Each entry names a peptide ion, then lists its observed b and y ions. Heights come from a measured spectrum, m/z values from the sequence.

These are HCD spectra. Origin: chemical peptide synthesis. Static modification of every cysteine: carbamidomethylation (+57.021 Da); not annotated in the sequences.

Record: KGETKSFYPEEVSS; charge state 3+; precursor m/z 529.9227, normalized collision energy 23
106.050 25 y(1)+
193.082 48 y(2)+
292.150 2 y(3)+
471.240 4 b(8)++
584.288 7 b(10)++
647.288 1 y(6)+
648.809 56 b(11)++
698.343 100 b(12)++
741.859 38 b(13)++
941.473 2 b(8)+

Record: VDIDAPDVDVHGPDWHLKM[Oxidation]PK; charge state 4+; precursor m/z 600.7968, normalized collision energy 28
215.103 30 b(2)+
244.166 4 y(2)+
328.187 2 b(3)+
385.223 3 y(6)++
391.201 2 y(3)+
443.214 3 b(4)+
454.564 2 y(11)+++
478.263 18 y(7)++
487.587 3 y(12)+++
514.251 2 b(5)+
519.296 3 y(4)+
558.952 6 y(14)+++
584.303 2 y(9)++
597.294 3 y(15)+++
612.813 12 y(10)++
629.645 100 y(16)+++
632.380 5 y(5)+
653.324 23 y(17)+++
681.343 12 y(11)++
691.667 12 y(18)+++
729.362 6 y(19)+++
730.877 10 y(12)++
769.439 2 y(6)+
788.390 12 y(13)++
837.925 10 y(14)++
895.438 10 y(15)++
943.965 40 y(16)++
955.518 2 y(7)+
979.483 8 y(17)++
1005.489 4 b(18)++
1036.997 16 y(18)++
1224.619 3 y(10)+

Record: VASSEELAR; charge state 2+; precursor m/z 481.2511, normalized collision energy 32
171.113 25 b(2)+
175.119 33 y(1)+
246.156 5 y(2)+
258.145 3 b(3)+
359.240 8 y(3)+
488.283 18 y(4)+
617.325 15 y(5)+
704.357 28 y(6)+
791.389 100 y(7)+
862.427 45 y(8)+